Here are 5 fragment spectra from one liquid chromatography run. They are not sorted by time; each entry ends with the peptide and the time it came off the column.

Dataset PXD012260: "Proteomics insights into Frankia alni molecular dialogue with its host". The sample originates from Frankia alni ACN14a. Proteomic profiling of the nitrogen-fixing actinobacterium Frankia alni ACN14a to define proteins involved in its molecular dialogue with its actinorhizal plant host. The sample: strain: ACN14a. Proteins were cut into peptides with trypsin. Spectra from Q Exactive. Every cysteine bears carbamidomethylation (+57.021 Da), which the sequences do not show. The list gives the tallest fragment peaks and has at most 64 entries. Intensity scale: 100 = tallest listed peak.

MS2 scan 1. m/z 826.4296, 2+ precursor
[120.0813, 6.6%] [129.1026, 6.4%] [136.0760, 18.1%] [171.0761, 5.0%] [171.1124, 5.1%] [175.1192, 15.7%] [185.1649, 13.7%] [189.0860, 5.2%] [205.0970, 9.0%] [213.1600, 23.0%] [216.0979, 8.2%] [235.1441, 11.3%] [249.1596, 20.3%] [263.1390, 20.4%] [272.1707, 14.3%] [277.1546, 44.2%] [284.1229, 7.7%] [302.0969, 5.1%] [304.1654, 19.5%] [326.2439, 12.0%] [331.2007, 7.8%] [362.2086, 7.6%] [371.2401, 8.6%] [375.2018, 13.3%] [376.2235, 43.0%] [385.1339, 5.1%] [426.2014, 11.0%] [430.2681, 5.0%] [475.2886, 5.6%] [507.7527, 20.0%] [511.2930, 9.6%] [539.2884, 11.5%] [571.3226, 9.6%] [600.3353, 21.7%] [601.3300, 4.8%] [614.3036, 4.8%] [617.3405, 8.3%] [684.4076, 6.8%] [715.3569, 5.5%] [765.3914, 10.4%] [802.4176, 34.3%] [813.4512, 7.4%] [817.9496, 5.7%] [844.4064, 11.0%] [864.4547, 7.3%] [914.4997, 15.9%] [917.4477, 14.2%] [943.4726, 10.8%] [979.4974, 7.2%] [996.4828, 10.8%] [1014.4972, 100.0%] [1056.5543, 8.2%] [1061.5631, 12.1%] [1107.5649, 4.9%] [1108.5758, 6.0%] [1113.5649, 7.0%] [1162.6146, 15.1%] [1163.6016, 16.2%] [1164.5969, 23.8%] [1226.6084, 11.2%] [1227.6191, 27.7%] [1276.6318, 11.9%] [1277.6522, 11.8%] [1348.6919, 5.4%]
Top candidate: YLVYVPDGQNAGISR (99%)
Peak assignments:
[120.0813, 6.6%] [unknown] [129.1026, 6.4%] [unknown] [136.0760, 18.1%] [imm Y] [171.0761, 5.0%] [unknown] [171.1124, 5.1%] [internal GI] [175.1192, 15.7%] [y1] [185.1649, 13.7%] [internal LV-CO] [189.0860, 5.2%] [unknown] [205.0970, 9.0%] [unknown] [213.1600, 23.0%] [internal LV] [216.0979, 8.2%] [unknown] [235.1441, 11.3%] [internal VY-CO] [249.1596, 20.3%] [a2] [263.1390, 20.4%] [internal VY] [272.1707, 14.3%] [unknown] [277.1546, 44.2%] [b2] [284.1229, 7.7%] [unknown] [302.0969, 5.1%] [unknown] [304.1654, 19.5%] [unknown] [326.2439, 12.0%] [unknown] [331.2007, 7.8%] [unknown] [362.2086, 7.6%] [internal VYV] [371.2401, 8.6%] [unknown] [375.2018, 13.3%] [unknown] [376.2235, 43.0%] [b3] [385.1339, 5.1%] [unknown] [426.2014, 11.0%] [unknown] [430.2681, 5.0%] [unknown] [475.2886, 5.6%] [internal LVYV] [507.7527, 20.0%] [y10++] [511.2930, 9.6%] [a4] [539.2884, 11.5%] [b4] [571.3226, 9.6%] [unknown] [600.3353, 21.7%] [unknown] [601.3300, 4.8%] [unknown] [614.3036, 4.8%] [unknown] [617.3405, 8.3%] [y6] [684.4076, 6.8%] [unknown] [715.3569, 5.5%] [unknown] [765.3914, 10.4%] [unknown] [802.4176, 34.3%] [y8] [813.4512, 7.4%] [unknown] [817.9496, 5.7%] [unknown] [844.4064, 11.0%] [unknown] [864.4547, 7.3%] [unknown] [914.4997, 15.9%] [unknown] [917.4477, 14.2%] [y9] [943.4726, 10.8%] [unknown] [979.4974, 7.2%] [unknown] [996.4828, 10.8%] [y10-H2O] [1014.4972, 100.0%] [y10] [1056.5543, 8.2%] [unknown] [1061.5631, 12.1%] [unknown] [1107.5649, 4.9%] [unknown] [1108.5758, 6.0%] [unknown] [1113.5649, 7.0%] [y11] [1162.6146, 15.1%] [unknown] [1163.6016, 16.2%] [unknown] [1164.5969, 23.8%] [unknown] [1226.6084, 11.2%] [unknown] [1227.6191, 27.7%] [unknown] [1276.6318, 11.9%] [y12] [1277.6522, 11.8%] [unknown] [1348.6919, 5.4%] [unknown]
Retention time: 47.6 min

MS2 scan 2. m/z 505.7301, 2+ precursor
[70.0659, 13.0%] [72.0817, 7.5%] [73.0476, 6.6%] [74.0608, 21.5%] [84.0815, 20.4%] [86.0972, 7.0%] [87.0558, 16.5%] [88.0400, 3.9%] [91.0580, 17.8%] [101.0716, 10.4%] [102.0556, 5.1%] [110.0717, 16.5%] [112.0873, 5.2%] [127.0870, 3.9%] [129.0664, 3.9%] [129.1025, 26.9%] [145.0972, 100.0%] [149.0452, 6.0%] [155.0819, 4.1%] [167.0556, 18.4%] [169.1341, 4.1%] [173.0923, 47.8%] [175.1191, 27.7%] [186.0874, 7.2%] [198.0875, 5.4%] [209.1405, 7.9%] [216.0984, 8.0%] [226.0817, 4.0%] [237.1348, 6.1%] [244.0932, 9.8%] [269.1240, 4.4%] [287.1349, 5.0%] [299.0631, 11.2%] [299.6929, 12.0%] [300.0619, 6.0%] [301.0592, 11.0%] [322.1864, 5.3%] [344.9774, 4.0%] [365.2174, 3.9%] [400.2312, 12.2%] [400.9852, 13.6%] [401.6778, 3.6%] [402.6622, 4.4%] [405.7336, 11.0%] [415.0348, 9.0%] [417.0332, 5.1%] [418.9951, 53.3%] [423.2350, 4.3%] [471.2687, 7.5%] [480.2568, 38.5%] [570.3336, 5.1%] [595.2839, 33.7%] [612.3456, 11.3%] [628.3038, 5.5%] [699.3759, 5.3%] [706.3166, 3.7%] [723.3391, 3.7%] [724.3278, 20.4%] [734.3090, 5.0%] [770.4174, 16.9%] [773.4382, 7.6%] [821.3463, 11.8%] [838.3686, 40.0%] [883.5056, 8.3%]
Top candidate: TANEDGTFR (99%)
Peak assignments:
[70.0659, 13.0%] [unknown] [72.0817, 7.5%] [unknown] [73.0476, 6.6%] [unknown] [74.0608, 21.5%] [a1] [84.0815, 20.4%] [unknown] [86.0972, 7.0%] [unknown] [87.0558, 16.5%] [imm N] [88.0400, 3.9%] [imm D] [91.0580, 17.8%] [unknown] [101.0716, 10.4%] [unknown] [102.0556, 5.1%] [imm E] [110.0717, 16.5%] [unknown] [112.0873, 5.2%] [imm R-NH3] [127.0870, 3.9%] [unknown] [129.0664, 3.9%] [unknown] [129.1025, 26.9%] [unknown] [145.0972, 100.0%] [a2] [149.0452, 6.0%] [unknown] [155.0819, 4.1%] [b2-H2O] [167.0556, 18.4%] [unknown] [169.1341, 4.1%] [unknown] [173.0923, 47.8%] [b2] [175.1191, 27.7%] [y1] [186.0874, 7.2%] [internal AN] [198.0875, 5.4%] [unknown] [209.1405, 7.9%] [unknown] [216.0984, 8.0%] [internal NE-CO] [226.0817, 4.0%] [internal NE-H2O] [237.1348, 6.1%] [unknown] [244.0932, 9.8%] [internal NE] [269.1240, 4.4%] [b3-H2O] [287.1349, 5.0%] [b3] [299.0631, 11.2%] [unknown] [299.6929, 12.0%] [unknown] [300.0619, 6.0%] [unknown] [301.0592, 11.0%] [unknown] [322.1864, 5.3%] [y2] [344.9774, 4.0%] [unknown] [365.2174, 3.9%] [unknown] [400.2312, 12.2%] [unknown] [400.9852, 13.6%] [unknown] [401.6778, 3.6%] [unknown] [402.6622, 4.4%] [unknown] [405.7336, 11.0%] [unknown] [415.0348, 9.0%] [unknown] [417.0332, 5.1%] [unknown] [418.9951, 53.3%] [unknown] [423.2350, 4.3%] [y3] [471.2687, 7.5%] [unknown] [480.2568, 38.5%] [y4] [570.3336, 5.1%] [unknown] [595.2839, 33.7%] [y5] [612.3456, 11.3%] [unknown] [628.3038, 5.5%] [unknown] [699.3759, 5.3%] [unknown] [706.3166, 3.7%] [y6-H2O] [723.3391, 3.7%] [unknown] [724.3278, 20.4%] [y6] [734.3090, 5.0%] [unknown] [770.4174, 16.9%] [unknown] [773.4382, 7.6%] [unknown] [821.3463, 11.8%] [y7-NH3] [838.3686, 40.0%] [y7] [883.5056, 8.3%] [unknown]
Retention time: 15.4 min

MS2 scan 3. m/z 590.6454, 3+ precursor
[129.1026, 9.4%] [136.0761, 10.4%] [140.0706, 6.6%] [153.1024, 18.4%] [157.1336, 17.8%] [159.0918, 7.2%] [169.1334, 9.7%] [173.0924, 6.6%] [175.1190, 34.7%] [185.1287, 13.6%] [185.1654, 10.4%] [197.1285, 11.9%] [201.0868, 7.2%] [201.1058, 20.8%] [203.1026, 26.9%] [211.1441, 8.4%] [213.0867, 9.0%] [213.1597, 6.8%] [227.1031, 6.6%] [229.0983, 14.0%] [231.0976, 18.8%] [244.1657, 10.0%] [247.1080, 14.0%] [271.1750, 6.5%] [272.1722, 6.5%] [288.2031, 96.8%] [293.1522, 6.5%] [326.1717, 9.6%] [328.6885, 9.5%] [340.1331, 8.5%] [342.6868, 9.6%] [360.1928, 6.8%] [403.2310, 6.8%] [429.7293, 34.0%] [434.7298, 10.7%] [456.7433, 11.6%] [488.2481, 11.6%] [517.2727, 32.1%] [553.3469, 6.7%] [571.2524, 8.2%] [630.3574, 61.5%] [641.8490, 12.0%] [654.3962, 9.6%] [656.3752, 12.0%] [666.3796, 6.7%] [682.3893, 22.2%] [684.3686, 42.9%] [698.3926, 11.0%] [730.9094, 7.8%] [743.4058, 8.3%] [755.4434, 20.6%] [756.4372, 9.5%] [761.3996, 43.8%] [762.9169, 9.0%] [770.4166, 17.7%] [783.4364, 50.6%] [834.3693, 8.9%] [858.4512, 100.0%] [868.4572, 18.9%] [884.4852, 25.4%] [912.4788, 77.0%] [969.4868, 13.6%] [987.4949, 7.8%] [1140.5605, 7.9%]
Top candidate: TETRPVVEPMLNDLR (99%)
Peak assignments:
[129.1026, 9.4%] [unknown] [136.0761, 10.4%] [unknown] [140.0706, 6.6%] [unknown] [153.1024, 18.4%] [unknown] [157.1336, 17.8%] [unknown] [159.0918, 7.2%] [unknown] [169.1334, 9.7%] [internal PV-CO] [173.0924, 6.6%] [unknown] [175.1190, 34.7%] [y1] [185.1287, 13.6%] [unknown] [185.1654, 10.4%] [unknown] [197.1285, 11.9%] [internal PV] [201.0868, 7.2%] [unknown] [201.1058, 20.8%] [internal PM-CO] [203.1026, 26.9%] [a2] [211.1441, 8.4%] [unknown] [213.0867, 9.0%] [b2-H2O] [213.1597, 6.8%] [unknown] [227.1031, 6.6%] [internal EP] [229.0983, 14.0%] [internal PM] [231.0976, 18.8%] [b2] [244.1657, 10.0%] [unknown] [247.1080, 14.0%] [unknown] [271.1750, 6.5%] [y2-NH3] [272.1722, 6.5%] [unknown] [288.2031, 96.8%] [y2] [293.1522, 6.5%] [b5++] [326.1717, 9.6%] [internal VEP] [328.6885, 9.5%] [unknown] [340.1331, 8.5%] [unknown] [342.6868, 9.6%] [b6++] [360.1928, 6.8%] [unknown] [403.2310, 6.8%] [y3] [429.7293, 34.0%] [y7++] [434.7298, 10.7%] [unknown] [456.7433, 11.6%] [b8++] [488.2481, 11.6%] [b4] [517.2727, 32.1%] [y4] [553.3469, 6.7%] [unknown] [571.2524, 8.2%] [internal PMLND] [630.3574, 61.5%] [y5] [641.8490, 12.0%] [y11++] [654.3962, 9.6%] [unknown] [656.3752, 12.0%] [a6] [666.3796, 6.7%] [unknown] [682.3893, 22.2%] [unknown] [684.3686, 42.9%] [b6] [698.3926, 11.0%] [unknown] [730.9094, 7.8%] [unknown] [743.4058, 8.3%] [unknown] [755.4434, 20.6%] [a7] [756.4372, 9.5%] [unknown] [761.3996, 43.8%] [y6] [762.9169, 9.0%] [unknown] [770.4166, 17.7%] [y13++] [783.4364, 50.6%] [b7] [834.3693, 8.9%] [unknown] [858.4512, 100.0%] [y7] [868.4572, 18.9%] [unknown] [884.4852, 25.4%] [a8] [912.4788, 77.0%] [b8] [969.4868, 13.6%] [y8-H2O] [987.4949, 7.8%] [y8] [1140.5605, 7.9%] [unknown]
Retention time: 42.5 min

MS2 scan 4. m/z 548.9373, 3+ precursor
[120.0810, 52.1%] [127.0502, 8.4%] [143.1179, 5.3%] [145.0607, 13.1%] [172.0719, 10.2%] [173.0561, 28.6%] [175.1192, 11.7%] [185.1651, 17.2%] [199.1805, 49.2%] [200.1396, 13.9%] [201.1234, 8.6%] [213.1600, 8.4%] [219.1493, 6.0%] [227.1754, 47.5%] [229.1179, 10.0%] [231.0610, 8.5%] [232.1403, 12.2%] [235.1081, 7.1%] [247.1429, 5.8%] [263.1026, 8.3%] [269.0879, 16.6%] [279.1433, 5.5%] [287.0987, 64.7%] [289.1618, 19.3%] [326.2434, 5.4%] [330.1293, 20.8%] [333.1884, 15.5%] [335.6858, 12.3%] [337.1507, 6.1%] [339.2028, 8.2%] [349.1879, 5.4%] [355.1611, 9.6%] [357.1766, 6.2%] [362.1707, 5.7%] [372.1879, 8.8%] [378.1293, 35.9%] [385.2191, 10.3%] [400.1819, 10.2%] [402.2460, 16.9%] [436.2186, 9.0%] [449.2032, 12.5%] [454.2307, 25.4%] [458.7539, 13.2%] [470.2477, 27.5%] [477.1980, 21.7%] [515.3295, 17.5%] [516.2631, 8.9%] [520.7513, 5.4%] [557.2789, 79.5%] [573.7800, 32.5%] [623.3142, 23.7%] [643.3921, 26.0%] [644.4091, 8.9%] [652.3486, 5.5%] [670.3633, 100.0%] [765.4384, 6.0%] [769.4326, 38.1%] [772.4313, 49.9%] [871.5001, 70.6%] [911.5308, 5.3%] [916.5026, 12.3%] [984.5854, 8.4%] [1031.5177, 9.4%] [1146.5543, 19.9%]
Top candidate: DGNLVDDFVLSHTGR (99%)
Peak assignments:
[120.0810, 52.1%] [imm F] [127.0502, 8.4%] [unknown] [143.1179, 5.3%] [unknown] [145.0607, 13.1%] [a2] [172.0719, 10.2%] [internal GN] [173.0561, 28.6%] [b2] [175.1192, 11.7%] [y1] [185.1651, 17.2%] [internal LV-CO] [199.1805, 49.2%] [unknown] [200.1396, 13.9%] [unknown] [201.1234, 8.6%] [internal LS] [213.1600, 8.4%] [internal LV] [219.1493, 6.0%] [internal FV-CO] [227.1754, 47.5%] [unknown] [229.1179, 10.0%] [unknown] [231.0610, 8.5%] [internal DD] [232.1403, 12.2%] [y2] [235.1081, 7.1%] [internal DF-CO] [247.1429, 5.8%] [internal FV] [263.1026, 8.3%] [internal DF] [269.0879, 16.6%] [b3-H2O] [279.1433, 5.5%] [y5++] [287.0987, 64.7%] [b3] [289.1618, 19.3%] [unknown] [326.2434, 5.4%] [unknown] [330.1293, 20.8%] [internal VDD] [333.1884, 15.5%] [y3] [335.6858, 12.3%] [y6++] [337.1507, 6.1%] [unknown] [339.2028, 8.2%] [unknown] [349.1879, 5.4%] [unknown] [355.1611, 9.6%] [unknown] [357.1766, 6.2%] [unknown] [362.1707, 5.7%] [internal DFV] [372.1879, 8.8%] [a4] [378.1293, 35.9%] [internal DDF] [385.2191, 10.3%] [y7++] [400.1819, 10.2%] [b4] [402.2460, 16.9%] [unknown] [436.2186, 9.0%] [unknown] [449.2032, 12.5%] [unknown] [454.2307, 25.4%] [unknown] [458.7539, 13.2%] [y8++] [470.2477, 27.5%] [y4] [477.1980, 21.7%] [internal VDDF] [515.3295, 17.5%] [unknown] [516.2631, 8.9%] [y9++] [520.7513, 5.4%] [unknown] [557.2789, 79.5%] [y5] [573.7800, 32.5%] [y10++] [623.3142, 23.7%] [y11++] [643.3921, 26.0%] [unknown] [644.4091, 8.9%] [unknown] [652.3486, 5.5%] [y6-H2O] [670.3633, 100.0%] [y6] [765.4384, 6.0%] [unknown] [769.4326, 38.1%] [y7] [772.4313, 49.9%] [unknown] [871.5001, 70.6%] [unknown] [911.5308, 5.3%] [unknown] [916.5026, 12.3%] [y8] [984.5854, 8.4%] [unknown] [1031.5177, 9.4%] [y9] [1146.5543, 19.9%] [y10]
Retention time: 54.1 min

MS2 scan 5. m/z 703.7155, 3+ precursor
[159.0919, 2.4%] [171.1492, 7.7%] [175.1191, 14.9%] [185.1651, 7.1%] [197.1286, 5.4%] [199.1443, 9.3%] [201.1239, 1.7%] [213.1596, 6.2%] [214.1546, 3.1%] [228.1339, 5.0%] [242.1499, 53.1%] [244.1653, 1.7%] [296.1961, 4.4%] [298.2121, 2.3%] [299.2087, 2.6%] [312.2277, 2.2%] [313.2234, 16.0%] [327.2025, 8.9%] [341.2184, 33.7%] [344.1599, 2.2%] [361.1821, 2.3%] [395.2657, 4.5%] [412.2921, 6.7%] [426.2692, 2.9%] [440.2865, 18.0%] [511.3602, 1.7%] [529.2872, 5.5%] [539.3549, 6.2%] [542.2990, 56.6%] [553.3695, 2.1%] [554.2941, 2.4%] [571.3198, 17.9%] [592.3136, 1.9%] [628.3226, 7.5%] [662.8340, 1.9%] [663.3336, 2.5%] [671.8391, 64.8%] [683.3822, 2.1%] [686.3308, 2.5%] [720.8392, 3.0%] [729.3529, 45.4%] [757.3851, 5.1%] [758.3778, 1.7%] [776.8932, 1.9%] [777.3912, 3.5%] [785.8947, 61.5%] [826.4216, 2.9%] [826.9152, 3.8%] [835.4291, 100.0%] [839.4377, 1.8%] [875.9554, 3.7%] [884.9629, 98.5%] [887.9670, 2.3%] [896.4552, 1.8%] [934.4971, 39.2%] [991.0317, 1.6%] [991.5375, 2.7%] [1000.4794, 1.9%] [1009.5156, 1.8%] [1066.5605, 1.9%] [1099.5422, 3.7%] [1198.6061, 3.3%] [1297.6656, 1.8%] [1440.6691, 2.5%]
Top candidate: GAIVVVLDSGDGLRGEPLGER (99%)
Peak assignments:
[159.0919, 2.4%] [unknown] [171.1492, 7.7%] [internal VV-CO] [175.1191, 14.9%] [y1] [185.1651, 7.1%] [internal IV-CO] [197.1286, 5.4%] [unknown] [199.1443, 9.3%] [internal VV] [201.1239, 1.7%] [unknown] [213.1596, 6.2%] [internal IV] [214.1546, 3.1%] [a3] [228.1339, 5.0%] [unknown] [242.1499, 53.1%] [b3] [244.1653, 1.7%] [unknown] [296.1961, 4.4%] [unknown] [298.2121, 2.3%] [internal VVV] [299.2087, 2.6%] [unknown] [312.2277, 2.2%] [internal IVV] [313.2234, 16.0%] [a4] [327.2025, 8.9%] [unknown] [341.2184, 33.7%] [b4] [344.1599, 2.2%] [y3-NH3] [361.1821, 2.3%] [y3] [395.2657, 4.5%] [unknown] [412.2921, 6.7%] [a5] [426.2692, 2.9%] [unknown] [440.2865, 18.0%] [b5] [511.3602, 1.7%] [a6] [529.2872, 5.5%] [unknown] [539.3549, 6.2%] [b6] [542.2990, 56.6%] [y10++] [553.3695, 2.1%] [unknown] [554.2941, 2.4%] [y5-NH3] [571.3198, 17.9%] [y5] [592.3136, 1.9%] [unknown] [628.3226, 7.5%] [y12++] [662.8340, 1.9%] [y13-H2O++] [663.3336, 2.5%] [y13-H2O++ isotope] [671.8391, 64.8%] [y13++] [683.3822, 2.1%] [unknown] [686.3308, 2.5%] [unknown] [720.8392, 3.0%] [y14-NH3++] [729.3529, 45.4%] [y14++] [757.3851, 5.1%] [y7] [758.3778, 1.7%] [unknown] [776.8932, 1.9%] [y15-H2O++] [777.3912, 3.5%] [unknown] [785.8947, 61.5%] [y15++] [826.4216, 2.9%] [y16-H2O++] [826.9152, 3.8%] [y16-NH3++] [835.4291, 100.0%] [y16++] [839.4377, 1.8%] [unknown] [875.9554, 3.7%] [y17-H2O++] [884.9629, 98.5%] [y17++] [887.9670, 2.3%] [unknown] [896.4552, 1.8%] [y8-NH3] [934.4971, 39.2%] [y18++] [991.0317, 1.6%] [y19++] [991.5375, 2.7%] [y19++ isotope] [1000.4794, 1.9%] [unknown] [1009.5156, 1.8%] [unknown] [1066.5605, 1.9%] [y10-NH3] [1099.5422, 3.7%] [unknown] [1198.6061, 3.3%] [unknown] [1297.6656, 1.8%] [unknown] [1440.6691, 2.5%] [y14-NH3]
Retention time: 50.8 min